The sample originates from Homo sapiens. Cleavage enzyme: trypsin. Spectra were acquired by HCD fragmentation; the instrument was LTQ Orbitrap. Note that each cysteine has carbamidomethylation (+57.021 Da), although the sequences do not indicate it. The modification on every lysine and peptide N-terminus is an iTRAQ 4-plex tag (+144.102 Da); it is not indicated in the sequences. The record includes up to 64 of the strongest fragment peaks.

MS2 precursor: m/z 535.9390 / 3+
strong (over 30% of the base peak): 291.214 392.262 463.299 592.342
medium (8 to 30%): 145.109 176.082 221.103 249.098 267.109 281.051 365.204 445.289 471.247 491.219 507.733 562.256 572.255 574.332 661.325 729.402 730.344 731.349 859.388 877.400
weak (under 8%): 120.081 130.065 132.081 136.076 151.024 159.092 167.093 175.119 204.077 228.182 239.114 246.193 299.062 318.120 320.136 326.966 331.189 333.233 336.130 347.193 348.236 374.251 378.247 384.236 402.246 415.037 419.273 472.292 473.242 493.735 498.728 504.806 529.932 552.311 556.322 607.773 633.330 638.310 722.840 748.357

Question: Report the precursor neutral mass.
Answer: Result 1604.795 Da; calc: (m/z − 1.00728) × 3.

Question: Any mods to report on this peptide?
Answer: No, none.

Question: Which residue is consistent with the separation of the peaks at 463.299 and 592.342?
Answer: The gap amounts to 129.043; the matching residue is glutamate (E) at residue mass 129.043.

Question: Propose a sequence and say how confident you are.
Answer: WCAVSEHEATK - high, 99%

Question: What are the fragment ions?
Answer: cleaved tag 145.109, Imm-W 159.092, int EH-28 239.114, int EH-18 249.098, int EH 267.109, y1 291.214, b1 331.189, y5^2+ 365.204, y2-18 374.251, y2 392.262, y3-18 445.289, y3 463.299, y7^2+ 473.242, b2 491.219, b7-18^2+ 498.728, b7^2+ 507.733, prec-18^3+ 529.932, b3 562.256, b8^2+ 572.255, y4-18 574.332, y4 592.342, b9^2+ 607.773, a4 633.330, y10^2+ 638.310, b4 661.325, y5 729.402, b5-18 730.344, b5 748.357, b6-18 859.388, b6 877.400